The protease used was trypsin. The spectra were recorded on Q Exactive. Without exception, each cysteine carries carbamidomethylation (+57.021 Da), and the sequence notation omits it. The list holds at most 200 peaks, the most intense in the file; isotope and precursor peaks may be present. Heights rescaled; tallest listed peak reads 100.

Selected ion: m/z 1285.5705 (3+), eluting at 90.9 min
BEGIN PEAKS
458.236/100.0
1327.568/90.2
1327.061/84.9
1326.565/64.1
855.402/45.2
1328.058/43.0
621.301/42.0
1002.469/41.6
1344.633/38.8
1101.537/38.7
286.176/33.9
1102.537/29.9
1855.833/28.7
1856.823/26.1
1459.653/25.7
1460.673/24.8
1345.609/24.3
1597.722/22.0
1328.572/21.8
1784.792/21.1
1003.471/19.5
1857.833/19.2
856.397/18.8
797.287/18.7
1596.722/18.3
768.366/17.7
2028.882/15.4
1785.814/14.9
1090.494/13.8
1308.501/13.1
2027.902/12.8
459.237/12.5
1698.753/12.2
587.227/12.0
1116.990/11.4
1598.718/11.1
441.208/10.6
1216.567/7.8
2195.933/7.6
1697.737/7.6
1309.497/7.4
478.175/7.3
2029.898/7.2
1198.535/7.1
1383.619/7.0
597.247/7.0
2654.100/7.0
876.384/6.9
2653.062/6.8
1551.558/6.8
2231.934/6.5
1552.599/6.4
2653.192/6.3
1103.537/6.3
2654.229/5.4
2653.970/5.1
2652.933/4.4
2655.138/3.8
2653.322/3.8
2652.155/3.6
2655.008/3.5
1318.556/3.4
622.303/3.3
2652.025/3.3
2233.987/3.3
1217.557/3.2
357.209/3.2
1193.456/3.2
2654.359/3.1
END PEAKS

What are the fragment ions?
458.236 y4
621.301 y5
768.366 y6
855.402 y7
1002.469 y8
1101.537 y9
1216.567 y10
1344.633 y11
1459.653 y12
1596.722 y13
1697.737 y14
1784.792 y15
1855.833 y16
2027.902 y18
2652.155 y23
1326.565 y23++
286.176 b3
357.209 b4
1090.494 b10
1198.535 b22++
441.208 y4-NH3
478.175 PCYG internal
459.237 y4 isotope
622.303 y5 isotope
856.397 y7 isotope
1003.471 y8 isotope
1102.537 y9 isotope
1103.537 y9 2nd isotope
1327.061 y23++ isotope
1327.568 y23++ 2nd isotope
1597.722 y13 isotope
1598.718 y13 2nd isotope
1698.753 y14 isotope
1856.823 y16 isotope
1857.833 y16 2nd isotope

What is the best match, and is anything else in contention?
TLAAFDEDNLIPCYGFGDASTHDQDVFSFYPEGR
Match confidence: firm, 99%

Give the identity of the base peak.
At m/z 458.236: y4, corresponding to the last 4 residues (PEGR), charge 1+.

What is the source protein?
E3 ubiquitin-protein ligase RGLG1 (RGLG1, Q9SS90), residues 200 to 233.

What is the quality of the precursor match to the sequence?
Taking 1285.5687 as the calculated m/z, the error equals +1.4 ppm.